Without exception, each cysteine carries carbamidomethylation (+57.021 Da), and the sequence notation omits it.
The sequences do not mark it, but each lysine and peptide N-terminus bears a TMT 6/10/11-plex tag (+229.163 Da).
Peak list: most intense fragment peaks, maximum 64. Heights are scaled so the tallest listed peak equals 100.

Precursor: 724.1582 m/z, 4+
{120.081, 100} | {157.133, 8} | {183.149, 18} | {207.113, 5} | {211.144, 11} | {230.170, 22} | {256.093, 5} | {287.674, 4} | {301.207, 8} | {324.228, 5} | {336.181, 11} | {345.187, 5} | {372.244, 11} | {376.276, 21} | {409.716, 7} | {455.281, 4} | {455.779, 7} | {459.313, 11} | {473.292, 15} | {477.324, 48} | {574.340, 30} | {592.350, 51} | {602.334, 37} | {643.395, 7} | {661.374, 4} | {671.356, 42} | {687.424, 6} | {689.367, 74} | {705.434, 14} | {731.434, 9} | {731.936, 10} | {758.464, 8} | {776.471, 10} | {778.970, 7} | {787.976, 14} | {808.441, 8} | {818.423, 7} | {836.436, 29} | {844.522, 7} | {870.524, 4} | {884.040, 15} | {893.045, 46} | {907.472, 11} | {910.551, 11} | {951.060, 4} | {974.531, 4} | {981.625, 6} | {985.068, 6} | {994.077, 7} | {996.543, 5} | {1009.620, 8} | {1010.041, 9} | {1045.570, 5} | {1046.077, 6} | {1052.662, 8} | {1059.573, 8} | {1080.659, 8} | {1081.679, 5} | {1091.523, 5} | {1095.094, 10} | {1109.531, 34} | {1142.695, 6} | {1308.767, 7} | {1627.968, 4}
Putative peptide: AATESFASDPILYRPVAVALDTK, 99%
Modifications: only the fixed ones
Precursor mass error: +1.2 ppm
Bonds covered: 19 of 22
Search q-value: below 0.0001
Neutral mass: 2892.604 Da
Order taken from the database: S8-D9, Y13-R14, P15-V16
Peak assignments:
| m/z | ion |
|---|---|
| 120.081 | Imm-F |
| 183.149 | int(PI-CO) |
| 211.144 | int(PI) |
| 230.170 | cleaved tag |
| 287.674 | y3-H2O++ |
| 301.207 | b1+ |
| 324.228 | int(PIL) |
| 372.244 | b2+ |
| 376.276 | y1+ |
| 455.281 | b3-H2O+ |
| 459.313 | y2-H2O+ |
| 473.292 | b3+ |
| 477.324 | y2+ |
| 574.340 | y3-H2O+ |
| 592.350 | y3+ |
| 602.334 | b4+ |
| 643.395 | int(PILYR) |
| 661.374 | a5+ |
| 671.356 | b5-H2O+ |
| 687.424 | y4-H2O+ |
| 689.367 | b5+ |
| 705.434 | y4+ |
| 731.434 | y11++ |
| 731.936 | y11++ iso1 |
| 758.464 | y5-H2O+ |
| 776.471 | y5+ |
| 778.970 | y12-H2O++ |
| 787.976 | y12++ |
| 808.441 | a6+ |
| 818.423 | b6-H2O+ |
| 836.436 | b6+ |
| 844.522 | y13++ |
| 884.040 | y14-H2O++ |
| 893.045 | y14++ |
| 907.472 | b7+ |
| 974.531 | b16++ |
| 985.068 | y16-H2O++ |
| 994.077 | y16++ |
| 1010.041 | b17++ |
| 1059.573 | b18++ |
| 1091.523 | b9-H2O+ |
| 1095.094 | b19++ |
| 1109.531 | b9+ |
| 1142.695 | y9+ |

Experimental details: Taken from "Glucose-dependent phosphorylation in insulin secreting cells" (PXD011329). The specimen is from Rattus norvegicus. Sample conditions: strain: INS-1E; material: cell lysate; medium: Krebs-Ringer bicarbonate HEPES buffer; multiplexed conditions: high glucose 16.7 mM and low glucose 2.5 mM at 5, 30 and 60 min. Proteins were digested with trypsin. The instrument in this experiment was LTQ Orbitrap Elite.